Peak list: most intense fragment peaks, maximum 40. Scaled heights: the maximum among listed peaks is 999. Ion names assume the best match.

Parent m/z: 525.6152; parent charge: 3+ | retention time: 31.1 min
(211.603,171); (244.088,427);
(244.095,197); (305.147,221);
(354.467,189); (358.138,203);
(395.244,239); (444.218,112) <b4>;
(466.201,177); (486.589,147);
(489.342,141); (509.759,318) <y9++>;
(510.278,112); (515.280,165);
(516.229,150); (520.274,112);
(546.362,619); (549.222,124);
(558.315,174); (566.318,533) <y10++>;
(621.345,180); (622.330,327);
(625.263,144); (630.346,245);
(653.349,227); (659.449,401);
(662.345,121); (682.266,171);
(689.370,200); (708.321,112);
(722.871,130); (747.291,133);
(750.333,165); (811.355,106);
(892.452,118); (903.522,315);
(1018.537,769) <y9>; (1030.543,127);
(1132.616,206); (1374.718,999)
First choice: RTADIPTLAQMTEK (confidence 35%)
Precursor neutral mass: 1573.824 Da

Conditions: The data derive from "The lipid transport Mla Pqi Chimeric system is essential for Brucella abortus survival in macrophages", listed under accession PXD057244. Taxonomy: Brucella abortus. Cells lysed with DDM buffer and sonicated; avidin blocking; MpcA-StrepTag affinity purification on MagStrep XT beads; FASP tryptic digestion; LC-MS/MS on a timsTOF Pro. The sample: material: cell lysate; extract: Strep-tag affinity pull-down of MpcA (MagStrep XT beads). The protease here was trypsin. The instrument in this experiment was timsTOF Pro.